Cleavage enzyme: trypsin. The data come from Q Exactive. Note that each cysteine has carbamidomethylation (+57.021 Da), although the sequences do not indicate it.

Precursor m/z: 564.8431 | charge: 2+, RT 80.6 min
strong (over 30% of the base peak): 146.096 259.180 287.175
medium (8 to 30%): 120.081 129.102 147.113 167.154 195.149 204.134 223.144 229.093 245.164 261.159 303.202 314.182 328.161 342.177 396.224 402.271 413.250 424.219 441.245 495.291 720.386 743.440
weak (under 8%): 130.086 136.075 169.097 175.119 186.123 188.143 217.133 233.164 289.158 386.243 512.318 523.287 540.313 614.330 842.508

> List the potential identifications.
[Delta:H(2)C(2)]-LFVGGNIVVGK
Estimated probability: 90%

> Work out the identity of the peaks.
- 120.081: immonium F
- 129.102: y1-H2O
- 130.086: y1-NH3
- 147.113: y1
- 186.123: y2-H2O
- 204.134: y2
- 229.093: internal GGN
- 259.180: a2
- 287.175: b2
- 303.202: y3
- 328.161: internal VGGN
- 342.177: internal GGNI
- 386.243: b3
- 402.271: y4
- 495.291: y10^2
- 614.330: b6
- 743.440: y8
- 842.508: y9

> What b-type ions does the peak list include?
b2, b3 and b6.

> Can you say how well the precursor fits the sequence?
The deviation from the calculated m/z of 564.8424 is +1.2 ppm.

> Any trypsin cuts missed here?
None were missed.

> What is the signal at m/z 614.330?
You are looking at b6 at m/z 614.330, which corresponds to the first 6 residues (LFVGGN), charge 1+.